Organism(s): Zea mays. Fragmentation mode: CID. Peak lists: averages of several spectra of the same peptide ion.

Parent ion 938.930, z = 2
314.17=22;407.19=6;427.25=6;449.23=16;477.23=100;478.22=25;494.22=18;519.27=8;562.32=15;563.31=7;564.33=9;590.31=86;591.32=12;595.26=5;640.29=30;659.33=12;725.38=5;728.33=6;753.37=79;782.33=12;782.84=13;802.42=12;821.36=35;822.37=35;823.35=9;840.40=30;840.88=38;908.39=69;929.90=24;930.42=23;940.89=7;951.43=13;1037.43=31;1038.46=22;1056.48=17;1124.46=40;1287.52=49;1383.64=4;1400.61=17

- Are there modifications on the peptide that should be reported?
  No, none.

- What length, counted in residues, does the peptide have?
  16 residues long.

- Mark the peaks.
  b4 (477.23) | b5 (590.31) | b6 (753.37) | y8 (908.39) | y11 (1287.52) | y10 (1124.46) | y7 M+1 (822.37) | y7 (821.36) | y9 (1037.43) | b7 (840.40) | b4 M+1 (478.22) | parent-H2O²⁺ (929.90) | parent-NH3²⁺ (930.42) | b9-H2O (1038.46) | b3 (314.17) | y4 (494.22) | y12 (1400.61) | b9 (1056.48) | a4 (449.23) | a5 (562.32) | y13²⁺ M+1 (782.84) | b8-H2O (951.43) | y13²⁺ (782.33) | b5 M+1 (591.32) | a6 (725.38) | y5 (595.26)

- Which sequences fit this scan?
  LAEYIYSESPETDMTK
Confidence: secure, 99%